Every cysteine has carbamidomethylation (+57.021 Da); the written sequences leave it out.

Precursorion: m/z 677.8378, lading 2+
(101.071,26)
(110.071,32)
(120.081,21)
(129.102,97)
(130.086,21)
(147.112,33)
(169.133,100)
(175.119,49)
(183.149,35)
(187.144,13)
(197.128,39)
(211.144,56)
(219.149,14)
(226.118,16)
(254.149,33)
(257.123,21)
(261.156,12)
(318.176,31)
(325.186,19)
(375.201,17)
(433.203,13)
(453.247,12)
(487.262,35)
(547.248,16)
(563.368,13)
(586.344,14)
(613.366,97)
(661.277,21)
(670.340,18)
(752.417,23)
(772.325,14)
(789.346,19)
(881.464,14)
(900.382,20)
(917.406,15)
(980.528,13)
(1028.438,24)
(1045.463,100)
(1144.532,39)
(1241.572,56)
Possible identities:
1) IPVGAQQNNDGNK (firm)
PTMs: none | Formula: C55H91N19O21 | Share of listed intensity explained: 63% | Backbone bonds with an ion: 9 of 12 | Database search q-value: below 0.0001 | Species: Schistosoma mansoni | Precursor neutral mass: 1353.661 Da
Peak labels: int. PV-CO (169.133); y10 (1045.463); y1-H2O (129.102); b2 (211.144); int. PV (197.128); y11 (1144.532); a2 (183.149); int. PVG (254.149); y1 (147.112); y3 (318.176); Imm-Q (101.071); y10-NH3 (1028.438); y1-NH3 (130.086); int. QQ (257.123); y8-NH3 (900.382); int. PVGA (325.186); y7 (789.346); y5 (547.248); y8 (917.406); y7-NH3 (772.325); y4 (433.203); int. PVGAQ (453.247); y2 (261.156)

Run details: Origin (species): Schistosoma mansoni. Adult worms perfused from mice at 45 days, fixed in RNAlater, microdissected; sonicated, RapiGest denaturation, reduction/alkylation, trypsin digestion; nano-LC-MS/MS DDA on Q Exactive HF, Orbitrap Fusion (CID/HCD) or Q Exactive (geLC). The sample: material: male head; time: adult, 45 days after mouse infection; sex: male. The digesting enzyme was trypsin.